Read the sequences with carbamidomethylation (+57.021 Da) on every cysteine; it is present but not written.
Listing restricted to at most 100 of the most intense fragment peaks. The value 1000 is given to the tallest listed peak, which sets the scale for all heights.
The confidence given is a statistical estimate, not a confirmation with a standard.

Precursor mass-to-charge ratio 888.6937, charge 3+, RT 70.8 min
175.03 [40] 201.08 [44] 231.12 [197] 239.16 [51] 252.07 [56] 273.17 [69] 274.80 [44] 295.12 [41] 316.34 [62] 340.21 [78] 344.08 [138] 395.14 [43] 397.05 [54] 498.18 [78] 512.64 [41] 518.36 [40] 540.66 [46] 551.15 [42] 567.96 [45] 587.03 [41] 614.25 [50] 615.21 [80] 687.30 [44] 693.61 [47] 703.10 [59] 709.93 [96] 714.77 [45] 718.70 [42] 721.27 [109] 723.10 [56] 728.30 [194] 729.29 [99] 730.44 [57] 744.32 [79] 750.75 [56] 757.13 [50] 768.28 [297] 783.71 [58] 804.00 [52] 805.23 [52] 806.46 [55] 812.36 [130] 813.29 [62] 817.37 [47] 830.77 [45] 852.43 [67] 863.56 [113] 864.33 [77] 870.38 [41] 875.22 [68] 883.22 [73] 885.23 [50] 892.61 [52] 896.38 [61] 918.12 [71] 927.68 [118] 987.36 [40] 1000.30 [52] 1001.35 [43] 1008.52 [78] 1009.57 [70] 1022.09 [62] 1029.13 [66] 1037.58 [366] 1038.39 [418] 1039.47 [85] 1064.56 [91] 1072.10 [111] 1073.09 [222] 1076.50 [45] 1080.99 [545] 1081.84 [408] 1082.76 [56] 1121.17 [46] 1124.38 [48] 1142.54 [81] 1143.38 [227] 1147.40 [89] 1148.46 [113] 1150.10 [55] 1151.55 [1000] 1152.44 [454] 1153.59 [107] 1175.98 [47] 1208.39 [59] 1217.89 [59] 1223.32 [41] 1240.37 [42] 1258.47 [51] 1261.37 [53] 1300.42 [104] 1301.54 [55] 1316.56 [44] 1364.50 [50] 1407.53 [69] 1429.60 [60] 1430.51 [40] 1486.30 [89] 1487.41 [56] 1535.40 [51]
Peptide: DDICSGYETHGEFDYFNGNHMR
Certainty: high, 99%
Could also be: n/a
Mods: only the fixed ones | Theoretical neutral mass: 2663.0442 Da | Precursor mass error: +5.7 ppm | Protein match: Uncharacterized protein (HMPREF0389_00225, D6GRL9) | Taxon: Filifactor alocis | Neutral mass: 2663.059 Da | Residues whose order the peaks leave open: G6-Y7, E8-T9, H10-G11, F13-D14, G18-M21
Explained peaks: 175.03 y(1), 231.12 b(2), 344.08 b(3), 614.25 y(5), 721.27 y(18)³⁺, 728.30 y(6), 729.29 y(6) M+1, 812.36 y(13)²⁺, 875.22 y(7), 927.68 y(15)²⁺, 1037.58 y(17)²⁺, 1038.39 y(8), 1039.47 y(8) M+1, 1072.10 y(18)-H2O²⁺, 1080.99 y(18)²⁺, 1300.42 y(10), 1301.54 y(10) M+1, 1364.50 b(12), 1429.60 y(11), 1430.51 y(11) M+1

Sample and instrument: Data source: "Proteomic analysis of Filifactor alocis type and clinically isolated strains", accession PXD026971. The sample originates from Filifactor alocis. The protein sample was treated with trypsin for digestion. Precursors were fragmented using HCD; instrument: Orbitrap Fusion. The fragment scans are low resolution (about ±0.5 m/z).